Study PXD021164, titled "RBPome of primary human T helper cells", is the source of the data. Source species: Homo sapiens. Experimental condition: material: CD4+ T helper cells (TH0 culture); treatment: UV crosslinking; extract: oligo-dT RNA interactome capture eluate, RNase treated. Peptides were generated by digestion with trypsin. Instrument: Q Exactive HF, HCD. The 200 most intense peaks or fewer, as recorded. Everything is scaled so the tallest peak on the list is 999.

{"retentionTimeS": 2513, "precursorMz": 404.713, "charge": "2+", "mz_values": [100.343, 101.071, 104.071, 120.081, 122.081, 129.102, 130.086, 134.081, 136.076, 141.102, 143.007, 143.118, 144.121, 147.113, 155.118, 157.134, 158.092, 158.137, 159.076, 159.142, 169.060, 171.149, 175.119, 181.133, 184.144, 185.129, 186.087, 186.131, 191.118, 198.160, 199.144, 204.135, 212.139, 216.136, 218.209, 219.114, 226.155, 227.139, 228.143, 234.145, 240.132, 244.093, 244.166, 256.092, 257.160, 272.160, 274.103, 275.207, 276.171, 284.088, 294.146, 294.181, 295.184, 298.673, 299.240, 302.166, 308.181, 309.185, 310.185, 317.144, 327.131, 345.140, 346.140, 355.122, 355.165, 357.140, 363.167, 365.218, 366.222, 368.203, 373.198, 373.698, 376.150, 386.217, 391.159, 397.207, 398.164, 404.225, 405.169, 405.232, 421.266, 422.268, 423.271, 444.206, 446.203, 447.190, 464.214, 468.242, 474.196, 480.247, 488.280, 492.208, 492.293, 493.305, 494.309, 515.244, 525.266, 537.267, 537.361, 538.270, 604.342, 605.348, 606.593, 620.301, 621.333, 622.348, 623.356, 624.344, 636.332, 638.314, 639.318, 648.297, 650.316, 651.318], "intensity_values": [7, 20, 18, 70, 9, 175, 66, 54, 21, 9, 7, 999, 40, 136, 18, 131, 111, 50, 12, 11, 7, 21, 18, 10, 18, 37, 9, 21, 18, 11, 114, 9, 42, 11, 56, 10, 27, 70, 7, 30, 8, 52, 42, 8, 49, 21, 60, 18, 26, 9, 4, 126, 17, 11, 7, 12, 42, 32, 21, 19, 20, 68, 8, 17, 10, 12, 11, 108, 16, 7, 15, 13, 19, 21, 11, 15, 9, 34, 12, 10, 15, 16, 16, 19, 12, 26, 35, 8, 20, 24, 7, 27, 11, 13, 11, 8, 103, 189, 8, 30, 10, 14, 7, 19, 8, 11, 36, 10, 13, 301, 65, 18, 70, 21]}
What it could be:
#1 (cam)-ITGDAFK (confidence 85%)
Chemical formula: C36H57N9O12
Share of listed intensity explained: 58%
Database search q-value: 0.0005
Protein: Far upstream element-binding protein 3 (FUBP3, Q96I24)
Residues: 214-220
Protein's organism: Homo sapiens
Precursor neutral mass: 807.411 Da
Order not fixed by the main ion series: none
Labelled peaks:
143.12 → a1
638.31 → y6
537.27 → y5
129.10 → y1-H2O
147.11 → y1
294.18 → y2
365.22 → y3
120.08 → F immonium
345.14 → internal TGDA
130.09 → y1-NH3
639.32 → y6 13C
274.10 → internal TGD
244.09 → internal GDA
244.17 → a2
144.12 → a1 13C
538.27 → y5 13C
276.17 → y2-H2O
480.25 → y4
272.16 → b2
444.21 → b4
620.30 → y6-H2O
191.12 → internal AF-CO
295.18 → y2 13C
366.22 → y3 13C
159.08 → internal TG
391.16 → internal GDAF
219.11 → internal AF
346.14 → internal TGDA 13C
256.09 → internal TGD-H2O
515.24 → b5